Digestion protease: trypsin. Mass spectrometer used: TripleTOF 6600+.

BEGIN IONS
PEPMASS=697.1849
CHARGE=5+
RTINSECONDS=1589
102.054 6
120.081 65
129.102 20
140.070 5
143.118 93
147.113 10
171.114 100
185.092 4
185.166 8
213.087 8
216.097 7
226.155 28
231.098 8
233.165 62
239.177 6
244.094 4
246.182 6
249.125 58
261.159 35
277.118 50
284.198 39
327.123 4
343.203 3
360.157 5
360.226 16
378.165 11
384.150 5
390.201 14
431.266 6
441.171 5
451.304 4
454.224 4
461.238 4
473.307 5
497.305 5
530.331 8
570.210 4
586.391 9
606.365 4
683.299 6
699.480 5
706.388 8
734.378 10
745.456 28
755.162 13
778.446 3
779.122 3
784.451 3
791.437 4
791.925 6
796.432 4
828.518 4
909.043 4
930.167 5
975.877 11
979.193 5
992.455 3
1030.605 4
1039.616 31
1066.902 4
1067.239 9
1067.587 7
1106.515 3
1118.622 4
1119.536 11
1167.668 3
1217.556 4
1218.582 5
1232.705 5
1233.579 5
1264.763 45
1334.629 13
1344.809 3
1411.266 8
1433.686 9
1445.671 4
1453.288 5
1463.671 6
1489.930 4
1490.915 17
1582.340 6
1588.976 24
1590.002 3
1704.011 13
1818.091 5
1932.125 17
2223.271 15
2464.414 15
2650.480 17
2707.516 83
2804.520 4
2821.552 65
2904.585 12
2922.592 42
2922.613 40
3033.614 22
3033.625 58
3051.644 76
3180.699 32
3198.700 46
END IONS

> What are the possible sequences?
AVIFETNGGELQYKDIDVPKPKPNEILINVK (high)

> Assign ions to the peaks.
mz,ion
147.113,y1 +K
246.182,y2 +V
360.226,y3 +N
473.307,y4 +I
586.391,y5 +L
699.480,y6 +I
828.518,y7 +E
1039.616,y9 +PN
1264.763,y11 +PK
1489.930,y13 +PK
745.456,y13++
497.305,y13+++
1588.976,y14 +V
530.331,y14+++
1704.011,y15 +D
909.043,y16++ +I
606.365,y16+++
1932.125,y17 +D
1030.605,y18++ +K
2223.271,y19 +Y
784.451,y20+++ +Q
2464.414,y21 +L
1232.705,y21++
2650.480,y23 +GE
2707.516,y24 +G
2821.552,y25 +N
1411.266,y25++
2922.592,y26 +T
3051.644,y27 +E
3198.700,y28 +F
1066.902,y28+++
171.114,b2 +AV
284.198,b3 +I
431.266,b4 +F
129.102,y1-H2O
343.203,y3-NH3
1167.668,y20-NH3++
2804.520,y25-NH3
2904.585,y26-H2O
1453.288,y26-NH3++
3033.625,y27-H2O
3180.699,y28-H2O
143.118,a2
213.087,int. ET-H2O
216.097,int. TN
226.155,int. PK
231.098,int. ET
233.165,int. IF-CO
244.094,int. NE
249.125,int. FE-CO
261.159,int. IF
277.118,int. FE
360.157,int. FET-H2O
378.165,int. FET
390.201,int. IFE
451.304,int. PKPK
102.054,immonium E
120.081,immonium F
1067.239,y28+++ isotope

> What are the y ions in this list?
y1, y2, y3, y4, y5, y6, y7, y9, y11, y13, y14, y15, y16, y17, y18, y19, y20, y21, y23, y24, y25, y26, y27 and y28.

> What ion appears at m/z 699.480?
m/z 699.480 is assigned as y6, that is, the last 6 residues (ILINVK), charge 1+.

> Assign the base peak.
The peak at m/z 171.114 comes from b2, that is, the first 2 residues (AV), charge 1+.

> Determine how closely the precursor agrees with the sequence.
Calculation gives m/z 697.1846, hence an error of +0.4 ppm.